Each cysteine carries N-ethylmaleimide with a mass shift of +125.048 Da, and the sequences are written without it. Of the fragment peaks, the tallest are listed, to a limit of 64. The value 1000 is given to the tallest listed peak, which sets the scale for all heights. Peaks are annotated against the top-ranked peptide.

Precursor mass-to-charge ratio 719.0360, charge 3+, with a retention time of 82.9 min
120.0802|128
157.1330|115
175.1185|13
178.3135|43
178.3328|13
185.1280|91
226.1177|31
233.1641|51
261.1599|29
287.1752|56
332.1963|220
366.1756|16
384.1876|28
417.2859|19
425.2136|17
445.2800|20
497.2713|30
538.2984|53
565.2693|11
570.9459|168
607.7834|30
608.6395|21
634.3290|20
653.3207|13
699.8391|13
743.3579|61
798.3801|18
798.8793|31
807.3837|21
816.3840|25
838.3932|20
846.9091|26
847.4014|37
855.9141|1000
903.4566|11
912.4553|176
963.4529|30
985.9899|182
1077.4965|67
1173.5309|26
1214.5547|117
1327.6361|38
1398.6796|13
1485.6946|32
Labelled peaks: 120.0802 -> immonium F, 157.1330 -> a2, 175.1185 -> y1, 185.1280 -> b2, 226.1177 -> internal PQ, 233.1641 -> internal LF-CO, 261.1599 -> internal LF, 332.1963 -> b3, 384.1876 -> internal PQSA, 417.2859 -> a4, 425.2136 -> y3, 445.2800 -> b4, 497.2713 -> internal PQSAI, 538.2984 -> y4, 607.7834 -> y9²⁺, 608.6395 -> y15³⁺, 634.3290 -> internal PQSAIH, 653.3207 -> y5, 699.8391 -> y11²⁺, 743.3579 -> y12²⁺, 798.3801 -> y6-H2O, 798.8793 -> y13-NH3²⁺, 807.3837 -> y13²⁺, 816.3840 -> y6, 846.9091 -> y14-H2O²⁺, 847.4014 -> y14-NH3²⁺, 855.9141 -> y14²⁺, 903.4566 -> y15-H2O²⁺, 912.4553 -> y15²⁺, 963.4529 -> y7, 985.9899 -> y16²⁺, 1077.4965 -> y8, 1214.5547 -> y9, 1327.6361 -> y10, 1398.6796 -> y11
Proposed peptide: ALFLPQSAIHNFYDISYR (99%)
Calculated monoisotopic mass: 2154.0898 Da; Explained intensity: 88%; Cleavages seen: 15 of 17

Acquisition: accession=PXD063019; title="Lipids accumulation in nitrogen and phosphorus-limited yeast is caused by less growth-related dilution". Organisms in this study: Yarrowia lipolytica and Rhodotorula toruloides. Sample details: strain: IFO0880; material: cells; method: label-free data-dependent acquisition, Orbitrap Fusion Lumos. The digestion used trypsin. Precursor fragmentation: HCD.